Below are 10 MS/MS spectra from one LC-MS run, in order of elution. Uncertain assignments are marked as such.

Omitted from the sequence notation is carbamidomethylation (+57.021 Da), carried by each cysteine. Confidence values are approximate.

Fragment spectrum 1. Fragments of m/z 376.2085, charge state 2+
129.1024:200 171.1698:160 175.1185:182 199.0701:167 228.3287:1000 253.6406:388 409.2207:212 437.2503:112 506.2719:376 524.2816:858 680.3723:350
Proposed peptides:
  AGVSYVR, probability 0.90
Calculated mass: 750.4024 Da
Cleavages seen: 4 of 6
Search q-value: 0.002
Fragment assignments:
175.1185: y1+
437.2503: y3+
524.2816: y4+
680.3723: y6+
506.2719: y4-H2O+
253.6406: y4-H2O++

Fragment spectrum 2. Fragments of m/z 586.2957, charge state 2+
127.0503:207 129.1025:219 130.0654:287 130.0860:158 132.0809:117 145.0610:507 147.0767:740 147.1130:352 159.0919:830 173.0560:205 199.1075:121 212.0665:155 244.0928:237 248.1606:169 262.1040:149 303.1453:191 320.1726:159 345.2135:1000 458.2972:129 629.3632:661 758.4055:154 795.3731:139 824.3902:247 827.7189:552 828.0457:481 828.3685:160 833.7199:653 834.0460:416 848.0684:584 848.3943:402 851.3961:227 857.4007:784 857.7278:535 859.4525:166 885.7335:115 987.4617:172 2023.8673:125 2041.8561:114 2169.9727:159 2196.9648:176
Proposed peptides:
  AISTSSVDYTK, probability 0.90
Calculated mass: 1170.5768 Da
Cleavages seen: 3 of 10
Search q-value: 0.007
Fragment assignments:
147.1130: y1+
248.1606: y2+
987.4617: y9+
129.1025: y1-H2O+
130.0860: y1-NH3+

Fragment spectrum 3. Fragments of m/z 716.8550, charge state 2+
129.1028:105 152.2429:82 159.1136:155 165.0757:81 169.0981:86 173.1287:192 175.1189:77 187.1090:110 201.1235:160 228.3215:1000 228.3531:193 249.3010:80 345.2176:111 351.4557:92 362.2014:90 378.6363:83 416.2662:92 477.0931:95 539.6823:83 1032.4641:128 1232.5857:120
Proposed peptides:
  TVSINGNESDAAVR, probability 0.90
Calculated mass: 1431.6954 Da
Cleavages seen: 4 of 13
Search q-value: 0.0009
Fragment assignments:
175.1189: y1+
416.2662: y4+
1032.4641: y10+
1232.5857: y12+
201.1235: b2+
173.1287: a2+

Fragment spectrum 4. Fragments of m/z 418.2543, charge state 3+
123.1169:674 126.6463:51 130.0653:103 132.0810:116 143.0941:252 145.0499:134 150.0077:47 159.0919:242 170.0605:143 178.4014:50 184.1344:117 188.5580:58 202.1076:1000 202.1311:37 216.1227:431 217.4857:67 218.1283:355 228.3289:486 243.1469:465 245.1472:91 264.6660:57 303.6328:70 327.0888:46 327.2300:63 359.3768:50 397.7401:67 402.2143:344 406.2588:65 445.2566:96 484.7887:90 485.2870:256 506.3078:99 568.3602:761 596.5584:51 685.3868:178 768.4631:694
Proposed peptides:
  VRQTPLVNGIR, probability 0.60
Fragment assignments:
768.4631: y7+
485.2870: b4+
243.1469: b4++
397.7401: b7++

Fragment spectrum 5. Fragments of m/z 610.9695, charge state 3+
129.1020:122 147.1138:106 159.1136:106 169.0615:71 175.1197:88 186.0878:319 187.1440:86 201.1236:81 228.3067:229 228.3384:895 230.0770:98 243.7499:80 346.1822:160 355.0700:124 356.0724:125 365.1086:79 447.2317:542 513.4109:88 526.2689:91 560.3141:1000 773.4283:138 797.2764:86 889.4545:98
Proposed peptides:
  ANLSGTGNDLDNVITGNR, probability 0.90
Calculated mass: 1829.8868 Da
Cleavages seen: 6 of 17
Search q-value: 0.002
Fragment assignments:
175.1197: y1+
346.1822: y3+
447.2317: y4+
560.3141: y5+
773.4283: y7+
186.0878: b2+
169.0615: b2-NH3+
526.2689: b6-H2O+
201.1236: int LS
230.0770: int ND

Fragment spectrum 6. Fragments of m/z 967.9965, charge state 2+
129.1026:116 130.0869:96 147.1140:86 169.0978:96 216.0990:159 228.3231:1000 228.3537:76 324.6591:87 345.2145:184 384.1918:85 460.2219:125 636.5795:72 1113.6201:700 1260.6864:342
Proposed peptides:
  TNPAYQFPETTTGPAVIK, probability 0.90
Calculated mass: 1933.9785 Da
Cleavages seen: 5 of 17
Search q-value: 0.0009
Fragment assignments:
147.1140: y1+
1113.6201: y11+
1260.6864: y12+
216.0990: b2+
384.1918: b4+
129.1026: y1-H2O+
130.0869: y1-NH3+
169.0978: int PA
460.2219: int PAYQ

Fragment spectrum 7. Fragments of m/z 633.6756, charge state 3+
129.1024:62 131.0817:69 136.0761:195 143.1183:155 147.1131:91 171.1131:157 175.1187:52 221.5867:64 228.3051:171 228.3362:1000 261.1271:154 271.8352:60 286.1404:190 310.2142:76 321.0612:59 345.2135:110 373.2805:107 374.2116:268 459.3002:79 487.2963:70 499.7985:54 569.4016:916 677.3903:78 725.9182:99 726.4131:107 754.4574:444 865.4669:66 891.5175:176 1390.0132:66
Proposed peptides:
  VADYPFTTLHPNLGVVR, probability 0.90
Calculated mass: 1898.0050 Da
Cleavages seen: 7 of 16
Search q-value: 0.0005
Fragment assignments:
175.1187: y1+
754.4574: y7+
891.5175: y8+
677.3903: y12++
725.9182: y13++
171.1131: b2+
286.1404: b3+
143.1183: a2+
136.0761: Y immonium
726.4131: y13++ isotope

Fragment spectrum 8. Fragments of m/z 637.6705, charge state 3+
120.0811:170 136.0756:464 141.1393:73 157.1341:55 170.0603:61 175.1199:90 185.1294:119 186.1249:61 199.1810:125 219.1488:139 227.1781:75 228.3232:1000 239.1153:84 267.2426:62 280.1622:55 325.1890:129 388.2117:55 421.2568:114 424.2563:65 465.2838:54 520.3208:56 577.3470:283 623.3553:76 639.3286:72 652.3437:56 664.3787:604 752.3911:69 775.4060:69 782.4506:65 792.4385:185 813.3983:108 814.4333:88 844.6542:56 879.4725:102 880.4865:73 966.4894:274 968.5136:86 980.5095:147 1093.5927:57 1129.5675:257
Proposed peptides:
  ASSPLNVLYSSQSGVFVR, probability 0.99
Calculated mass: 1909.9898 Da
Cleavages seen: 8 of 17
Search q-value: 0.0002
Fragment assignments:
175.1199: y1+
421.2568: y3+
520.3208: y4+
577.3470: y5+
664.3787: y6+
792.4385: y7+
879.4725: y8+
1129.5675: y10+
782.4506: b8+
775.4060: y7-NH3+
388.2117: y7-NH3++
325.1890: int PLN
424.2563: int PLNV
120.0811: F immonium
136.0756: Y immonium

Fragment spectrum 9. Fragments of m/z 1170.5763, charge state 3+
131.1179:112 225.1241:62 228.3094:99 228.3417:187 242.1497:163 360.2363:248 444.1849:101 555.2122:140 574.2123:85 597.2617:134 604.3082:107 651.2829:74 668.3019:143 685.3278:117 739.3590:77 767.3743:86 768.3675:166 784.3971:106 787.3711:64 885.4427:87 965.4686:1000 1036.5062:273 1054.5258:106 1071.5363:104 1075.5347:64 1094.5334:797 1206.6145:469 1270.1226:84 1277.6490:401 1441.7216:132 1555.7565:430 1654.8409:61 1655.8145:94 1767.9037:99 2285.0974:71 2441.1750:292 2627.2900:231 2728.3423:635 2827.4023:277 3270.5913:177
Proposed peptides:
  LQGSNNAVTSVVGGSDAADLVNYALGAPTYEDGRK, probability 0.90
Calculated mass: 3508.7070 Da
Cleavages seen: 12 of 34
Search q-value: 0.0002
Fragment assignments:
360.2363: y3+
604.3082: y5+
767.3743: y6+
965.4686: y8+
1036.5062: y9+
1206.6145: y11+
1277.6490: y12+
242.1497: b2+
685.3278: b7+
784.3971: b8+
885.4427: b9+
1071.5363: b11+
225.1241: b2-NH3+
597.2617: b6-NH3+
668.3019: b7-NH3+
1054.5258: b11-NH3+

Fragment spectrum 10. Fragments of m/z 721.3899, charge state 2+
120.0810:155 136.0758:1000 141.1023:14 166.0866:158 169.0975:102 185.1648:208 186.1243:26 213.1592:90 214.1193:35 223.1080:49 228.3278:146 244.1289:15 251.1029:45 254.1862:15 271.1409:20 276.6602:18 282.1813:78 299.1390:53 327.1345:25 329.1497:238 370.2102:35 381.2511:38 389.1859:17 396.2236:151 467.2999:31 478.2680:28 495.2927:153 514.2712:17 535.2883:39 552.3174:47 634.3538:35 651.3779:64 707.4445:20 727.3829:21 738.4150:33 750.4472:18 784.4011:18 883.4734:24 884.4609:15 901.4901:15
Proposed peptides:
  VIPAINVGVSYYF, probability 0.90
Calculated mass: 1440.7653 Da
Cleavages seen: 5 of 12
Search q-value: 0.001
Fragment assignments:
166.0866: y1+
329.1497: y2+
213.1592: b2+
381.2511: b4+
707.4445: b7+
185.1648: a2+
141.1023: int PA-CO
169.0975: int PA
186.1243: int NV-CO
214.1193: int NV
223.1080: int SY-CO
244.1289: int GVS
251.1029: int SY
271.1409: int NVG
282.1813: int IPA
299.1390: int YY-CO
327.1345: int YY
370.2102: int NVGV
396.2236: int PAIN
495.2927: int PAINV
552.3174: int PAINVG
120.0810: F immonium
136.0758: Y immonium

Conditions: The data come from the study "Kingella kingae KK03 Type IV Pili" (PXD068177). Species sampled: Kingella kingae PYKK081. Conditions of this sample: strain: KK03; genotype: wild type; material: purified type IV pili; medium: chocolate agar. Peptides were generated by digestion with trypsin. Tandem mass spectra were obtained on Orbitrap Exploris 480.